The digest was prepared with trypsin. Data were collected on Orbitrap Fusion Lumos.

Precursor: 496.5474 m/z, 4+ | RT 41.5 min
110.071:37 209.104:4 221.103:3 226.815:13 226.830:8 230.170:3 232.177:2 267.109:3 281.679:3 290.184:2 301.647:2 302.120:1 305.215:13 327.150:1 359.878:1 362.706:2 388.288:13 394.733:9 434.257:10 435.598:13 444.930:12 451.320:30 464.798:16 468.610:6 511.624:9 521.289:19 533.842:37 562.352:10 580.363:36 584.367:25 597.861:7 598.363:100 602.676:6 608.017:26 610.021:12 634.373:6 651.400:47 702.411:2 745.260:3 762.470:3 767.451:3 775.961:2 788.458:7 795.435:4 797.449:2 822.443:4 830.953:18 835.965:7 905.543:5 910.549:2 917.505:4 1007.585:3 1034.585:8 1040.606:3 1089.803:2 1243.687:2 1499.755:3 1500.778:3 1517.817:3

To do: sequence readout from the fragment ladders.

Precursor neutral mass is 1982.160 Da (m/z 496.5474, charge state 4+).

y-ion ladder, read starting at the C-terminus, from H2O plus a proton (19.018):
y1 451.320: +432.302 = K(+304.21)
y2 580.363: +129.043 = E
y3 651.400: +71.037 = A
y4 788.458: +137.058 = H
y5 917.505: +129.047 = E
Gap between the last y ion and the whole peptide (MH+): 1065.66 = unidentified residues

For the b series, read from the N-terminus and start from a proton (1.007):
b1 434.257: +433.250 = E with the terminal +304.21
b2 521.289: +87.032 = S
b3 634.373: +113.084 = L/I

Between the cleavages of b 634.373 and y 917.505, by the precursor mass: 432.30 = K(+304.21)

(tmtpro)-ESLK(tmtpro)EHAEK(tmtpro) is the matched peptide, and its calculated mass is 1982.162 Da. The masses do not tell L from I, so that choice is not read from the ladders.

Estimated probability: 99%
Labelled peaks: 110.071 imm. H | 209.104 int(HA) | 267.109 int(EH) | 281.679 y_2-H2O++ | 305.215 tag ion | 394.733 y_4++ | 434.257 b_1 | 444.930 b_6+++ | 451.320 y_1 | 468.610 b_7+++ | 511.624 b_8+++ | 521.289 b_2 | 533.842 b_4++ | 562.352 y_2-H2O | 580.363 y_2 | 598.363 b_5++ | 634.373 b_3 | 651.400 y_3 | 702.411 b_7++ | 762.470 int(SLK(tmtpro)E) | 788.458 y_4 | 917.505 y_5